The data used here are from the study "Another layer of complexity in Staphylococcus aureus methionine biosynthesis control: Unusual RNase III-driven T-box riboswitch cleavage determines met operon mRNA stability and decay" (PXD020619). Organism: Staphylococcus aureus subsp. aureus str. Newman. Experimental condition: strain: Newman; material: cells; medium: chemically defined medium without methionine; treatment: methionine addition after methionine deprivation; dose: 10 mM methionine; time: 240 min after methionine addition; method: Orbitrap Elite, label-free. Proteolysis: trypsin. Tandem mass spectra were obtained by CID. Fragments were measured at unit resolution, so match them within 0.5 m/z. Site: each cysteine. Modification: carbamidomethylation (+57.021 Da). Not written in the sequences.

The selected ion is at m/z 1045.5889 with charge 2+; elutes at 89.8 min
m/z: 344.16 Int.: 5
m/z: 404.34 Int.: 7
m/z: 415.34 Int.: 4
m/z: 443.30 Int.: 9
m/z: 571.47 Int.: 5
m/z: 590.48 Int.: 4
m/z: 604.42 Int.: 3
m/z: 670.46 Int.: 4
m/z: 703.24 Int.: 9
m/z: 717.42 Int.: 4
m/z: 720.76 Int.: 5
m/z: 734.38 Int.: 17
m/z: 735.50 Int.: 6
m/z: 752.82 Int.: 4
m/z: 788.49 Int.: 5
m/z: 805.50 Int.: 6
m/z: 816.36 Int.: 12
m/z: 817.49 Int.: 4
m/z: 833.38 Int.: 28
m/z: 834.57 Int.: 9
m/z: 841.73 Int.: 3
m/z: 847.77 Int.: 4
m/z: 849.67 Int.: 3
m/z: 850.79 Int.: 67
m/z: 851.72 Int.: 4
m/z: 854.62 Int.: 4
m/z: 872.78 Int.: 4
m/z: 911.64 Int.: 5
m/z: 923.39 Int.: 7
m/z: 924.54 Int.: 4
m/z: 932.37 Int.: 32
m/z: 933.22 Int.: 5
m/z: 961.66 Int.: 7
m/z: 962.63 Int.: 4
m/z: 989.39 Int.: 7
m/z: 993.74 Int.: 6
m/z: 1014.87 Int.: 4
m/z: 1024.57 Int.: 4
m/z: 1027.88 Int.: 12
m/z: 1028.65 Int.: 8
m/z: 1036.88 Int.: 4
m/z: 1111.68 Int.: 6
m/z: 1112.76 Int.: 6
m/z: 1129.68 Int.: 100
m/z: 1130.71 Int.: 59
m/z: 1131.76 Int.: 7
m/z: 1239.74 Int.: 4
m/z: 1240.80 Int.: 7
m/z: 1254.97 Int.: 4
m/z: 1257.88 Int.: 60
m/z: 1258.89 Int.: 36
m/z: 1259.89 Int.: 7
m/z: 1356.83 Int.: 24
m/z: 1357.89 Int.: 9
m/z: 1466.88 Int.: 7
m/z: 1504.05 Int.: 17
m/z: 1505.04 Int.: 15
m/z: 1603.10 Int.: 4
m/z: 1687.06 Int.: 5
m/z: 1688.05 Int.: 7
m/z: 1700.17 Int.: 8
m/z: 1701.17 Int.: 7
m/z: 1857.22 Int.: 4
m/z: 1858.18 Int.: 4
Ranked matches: {"LNYPVFVKPANLGSSVGISK": "very high, 99%"}
Chemical formula: C97H156N24O27
Bonds covered: 11 of 19
From protein: D-alanine--D-alanine ligase (ddl, A6QIS7)
Taxon: Staphylococcus aureus
Neutral mass: 2089.163 Da
Residues whose order the peaks leave open: F6-V7, P9-N11, L12-S14, S15-V16, G17-I18, S19-K20
Peak annotations: y4 404.34 | y6 590.48 | y8 or b6 734.38 | a7 805.50 | b7-NH3 816.36 | b7-NH3 isotope 817.49 | b7 833.38 | b7 isotope 834.57 | y9 847.77 | y17++ 850.79 | y18++ 932.37 | y19++ 989.39 | parent-H2O++ 1036.88 | y12 1129.68 | y12 isotope 1130.71 | y13-H2O 1239.74 | y13-NH3 1240.80 | y13 1257.88 | y13 isotope 1258.89 | y14 or b12 1356.83 | y15 1504.05 | y15 isotope 1505.04 | y16 1603.10 | b16 1687.06 | b16 isotope 1688.05 | y17 1700.17 | y17 isotope 1701.17 | b18 1857.22 | b18 isotope 1858.18